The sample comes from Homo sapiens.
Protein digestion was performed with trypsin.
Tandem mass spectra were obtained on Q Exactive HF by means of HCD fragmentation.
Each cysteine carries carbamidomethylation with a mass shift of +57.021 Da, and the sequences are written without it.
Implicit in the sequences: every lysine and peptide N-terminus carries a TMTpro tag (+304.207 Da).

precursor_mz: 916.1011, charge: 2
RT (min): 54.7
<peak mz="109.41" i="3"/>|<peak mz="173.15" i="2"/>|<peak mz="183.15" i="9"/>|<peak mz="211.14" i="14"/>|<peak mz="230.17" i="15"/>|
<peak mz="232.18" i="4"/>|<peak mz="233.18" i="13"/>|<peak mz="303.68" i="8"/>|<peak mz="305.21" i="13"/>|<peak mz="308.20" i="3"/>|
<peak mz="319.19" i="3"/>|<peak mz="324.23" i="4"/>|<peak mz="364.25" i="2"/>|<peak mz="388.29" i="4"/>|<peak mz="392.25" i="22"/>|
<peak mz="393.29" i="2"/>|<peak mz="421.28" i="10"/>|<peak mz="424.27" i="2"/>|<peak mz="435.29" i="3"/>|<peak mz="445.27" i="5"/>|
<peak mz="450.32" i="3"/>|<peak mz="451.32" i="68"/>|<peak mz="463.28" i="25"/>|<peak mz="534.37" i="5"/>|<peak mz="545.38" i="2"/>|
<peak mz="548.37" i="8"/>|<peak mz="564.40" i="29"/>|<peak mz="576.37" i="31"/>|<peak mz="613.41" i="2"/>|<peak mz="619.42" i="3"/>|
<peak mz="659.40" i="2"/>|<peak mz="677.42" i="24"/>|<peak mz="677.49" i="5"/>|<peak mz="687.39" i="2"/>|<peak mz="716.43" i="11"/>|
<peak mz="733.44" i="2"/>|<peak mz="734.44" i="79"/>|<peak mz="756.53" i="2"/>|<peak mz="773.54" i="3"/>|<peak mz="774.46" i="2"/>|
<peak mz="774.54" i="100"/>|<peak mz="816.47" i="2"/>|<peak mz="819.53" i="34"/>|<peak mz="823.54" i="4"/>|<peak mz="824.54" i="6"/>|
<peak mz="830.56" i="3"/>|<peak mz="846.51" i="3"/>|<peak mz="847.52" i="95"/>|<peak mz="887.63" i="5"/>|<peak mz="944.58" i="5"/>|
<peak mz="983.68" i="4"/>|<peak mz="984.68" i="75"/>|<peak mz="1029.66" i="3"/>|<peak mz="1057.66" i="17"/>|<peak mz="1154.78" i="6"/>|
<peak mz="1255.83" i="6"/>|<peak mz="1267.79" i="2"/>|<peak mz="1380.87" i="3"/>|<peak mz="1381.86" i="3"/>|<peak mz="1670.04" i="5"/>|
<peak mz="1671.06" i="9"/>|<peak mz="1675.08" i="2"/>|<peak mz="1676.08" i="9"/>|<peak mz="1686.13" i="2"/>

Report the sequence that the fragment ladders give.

The uncharged mass of the precursor at m/z 916.1011 (2+) is 1830.188 Da.

Start at 19.018 (water plus a proton) and follow the y series from the C-terminus:
y1 451.32: +432.30 = K(+304.21)
y2 564.40: +113.08 = L/I
y3 677.49: +113.09 = L/I
y4 774.54: +97.05 = P
y5 887.63: +113.09 = L/I
y6 984.68: +97.05 = P
y8 1154.78: +170.10 = a gap, perhaps A + V, or G + L/I
y9 1255.83: +101.05 = T
Remainder from the last y ion to MH+: 575.36 = a gap (residues unknown)

b ladder as read from the N-terminus, with a proton (1.007) as the base:
b1 392.25: +391.24 = S with the terminal +304.21
b2 463.28: +71.03 = A
b3 576.37: +113.09 = L/I
b4 677.42: +101.05 = T
b5 734.44: +57.02 = G
b6 847.52: +113.08 = L/I
b7 944.58: +97.06 = P
b8 1057.66: +113.08 = L/I
b10 1267.79: +210.13 = a gap, perhaps L/I + P
b11 1380.87: +113.08 = L/I
Beyond the last b ion, up to the whole peptide (MH+, less water): 432.31 = K(+304.21)

The matched peptide is SALTGIPLPLIK, calculated mass 1830.184 Da. Telling L from I takes more than these masses.

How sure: 0.99
Assignments:
  183.15 int(IP-CO)
  211.14 int(IP)
  305.21 whole tag
  308.20 int(PLP)
  324.23 int(IPL)
  364.25 a1
  392.25 b1
  421.28 int(IPLP)
  435.29 a2
  445.27 b2-H2O
  451.32 y1
  463.28 b2
  534.37 int(PLPLI)
  548.37 a3
  564.40 y2
  576.37 b3
  659.40 b4-H2O
  677.42 b4
  677.49 y3
  716.43 b5-H2O
  734.44 b5
  756.53 y4-H2O
  774.54 y4
  819.53 a6
  847.52 b6
  887.63 y5
  944.58 b7
  984.68 y6
  1029.66 a8
  1057.66 b8
  1154.78 y8
  1255.83 y9
  1267.79 b10
  1380.87 b11